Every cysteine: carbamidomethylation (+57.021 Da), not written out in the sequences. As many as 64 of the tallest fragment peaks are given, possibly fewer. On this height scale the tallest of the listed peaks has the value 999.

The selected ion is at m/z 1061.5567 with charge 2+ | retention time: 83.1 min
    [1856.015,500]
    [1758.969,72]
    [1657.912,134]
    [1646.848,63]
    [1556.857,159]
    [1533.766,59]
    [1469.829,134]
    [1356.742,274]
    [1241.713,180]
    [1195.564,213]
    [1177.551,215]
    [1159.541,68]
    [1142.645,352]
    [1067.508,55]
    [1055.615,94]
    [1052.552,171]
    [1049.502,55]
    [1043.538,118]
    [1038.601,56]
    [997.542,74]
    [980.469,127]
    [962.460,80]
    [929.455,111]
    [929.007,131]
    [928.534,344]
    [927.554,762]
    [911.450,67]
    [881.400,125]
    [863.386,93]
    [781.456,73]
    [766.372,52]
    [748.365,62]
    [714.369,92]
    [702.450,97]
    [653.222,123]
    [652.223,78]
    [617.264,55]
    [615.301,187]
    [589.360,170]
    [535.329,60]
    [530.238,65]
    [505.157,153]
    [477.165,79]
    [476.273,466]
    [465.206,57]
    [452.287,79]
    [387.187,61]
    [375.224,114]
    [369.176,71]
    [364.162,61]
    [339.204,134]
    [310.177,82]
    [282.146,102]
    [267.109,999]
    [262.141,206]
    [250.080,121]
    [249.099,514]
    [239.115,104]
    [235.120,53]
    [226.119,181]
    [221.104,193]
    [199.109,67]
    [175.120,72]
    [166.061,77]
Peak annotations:
262.141 y(2)
375.224 y(3)
476.273 y(4)
589.360 y(5)
702.450 y(6)
927.554 y(8)
1055.615 y(9)
1142.645 y(10)
1241.713 y(11)
1356.742 y(12)
1469.829 y(13)
1556.857 y(14)
1657.912 y(15)
1758.969 y(16)
1856.015 y(17)
267.109 b(2)
364.162 b(3)
465.206 b(4)
766.372 b(7)
881.400 b(8)
980.469 b(9)
1067.508 b(10)
1195.564 b(11)
1533.766 b(14)
1646.848 b(15)
249.099 b(2)-18
748.365 b(7)-18
863.386 b(8)-18
962.460 b(9)-18
1049.502 b(10)-18
1177.551 b(11)-18
239.115 a(2)
1052.552 precursor-18^2+
199.109 internal-PT
226.119 internal-QP
235.120 internal-HP
339.204 internal-PQL
387.187 internal-PTTS
452.287 internal-PQLI
615.301 internal-PTTSLD
First choice: EHPTTSLDVSQPQLITLDK (firm, 99%)
Modifications: none
Theoretical neutral mass: 2121.0954 Da
Mass error: +1.6 ppm
Share of listed intensity explained: 75%
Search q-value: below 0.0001

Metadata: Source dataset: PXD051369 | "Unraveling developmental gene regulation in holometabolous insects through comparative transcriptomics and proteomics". Taxon: Bombyx mori. Experimental condition: material: whole animal; time: pupa, day 3 post-pupation; stage: pupa. Protease for the digest: trypsin. Spectra were recorded on Orbitrap Exploris 480 using HCD fragmentation.